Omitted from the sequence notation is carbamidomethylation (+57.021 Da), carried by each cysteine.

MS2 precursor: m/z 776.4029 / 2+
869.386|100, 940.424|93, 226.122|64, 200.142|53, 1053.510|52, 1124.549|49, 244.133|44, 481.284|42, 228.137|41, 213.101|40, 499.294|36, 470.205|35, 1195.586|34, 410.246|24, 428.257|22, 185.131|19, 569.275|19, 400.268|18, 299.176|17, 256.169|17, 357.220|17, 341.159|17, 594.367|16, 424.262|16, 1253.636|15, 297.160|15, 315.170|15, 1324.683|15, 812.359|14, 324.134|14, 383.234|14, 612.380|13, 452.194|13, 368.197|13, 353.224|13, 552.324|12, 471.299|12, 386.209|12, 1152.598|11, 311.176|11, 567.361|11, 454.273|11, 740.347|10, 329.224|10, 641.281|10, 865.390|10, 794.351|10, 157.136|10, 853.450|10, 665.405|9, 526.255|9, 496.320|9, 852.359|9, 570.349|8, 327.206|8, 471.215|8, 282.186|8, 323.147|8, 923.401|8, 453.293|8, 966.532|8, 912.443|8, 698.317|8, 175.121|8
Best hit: GSVLAALAGNEVEQHG
Certainty: high
Also possible: none in contention
Monoisotopic mass: 1550.7689 Da
Precursor error: +14.4 ppm
Intensity explained: 67%
Backbone bonds with an ion: 12 of 15
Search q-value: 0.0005
From protein: Quaternary amine transport ATP-binding protein (RAK27_16970, A0AAW9KDZ1)
Observed mass: 1550.791 Da
Stretches of unproven order: G1-V3, H15-G16
What each peak is:
y8 869.386
y9 940.424
b3-H2O 226.122
y10 1053.510
y11 1124.549
b3 244.133
b6-H2O 481.284
y2 213.101
b6 499.294
y4 470.205
y12 1195.586
b5-H2O 410.246
b5 428.257
int(LA) 185.131
y5 569.275
int(LAA) 256.169
b4 357.220
y3 341.159
b7-H2O 594.367
y7 812.359
y3-NH3 324.134
b7 612.380
y4-H2O 452.194
a6 471.299
a4 329.224
y7-H2O 794.351
int(LA-CO) 157.136
b8-H2O 665.405
y8-NH3 852.359
int(AALA) 327.206
y9-NH3 923.401
y6 698.317
Probable co-eluting peptide: NLATGELLVDTYDK (2+, m/z 776.41): b2 228.137, b3 299.176, y4 526.255, y5 641.281, y8 966.532, y10 1152.598, y11 1253.636, y12 1324.683

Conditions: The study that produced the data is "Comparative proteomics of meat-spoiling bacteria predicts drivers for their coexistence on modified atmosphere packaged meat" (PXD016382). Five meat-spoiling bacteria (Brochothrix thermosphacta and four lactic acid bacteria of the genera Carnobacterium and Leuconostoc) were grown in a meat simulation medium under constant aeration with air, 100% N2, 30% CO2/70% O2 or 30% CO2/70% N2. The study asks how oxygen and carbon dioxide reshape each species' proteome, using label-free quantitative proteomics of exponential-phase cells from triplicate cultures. Sample details: material: bacterial cells; medium: meat simulation medium; time: exponential growth phase. The digesting enzyme was trypsin. Spectra were acquired by HCD fragmentation; the instrument was Q Exactive HF-X.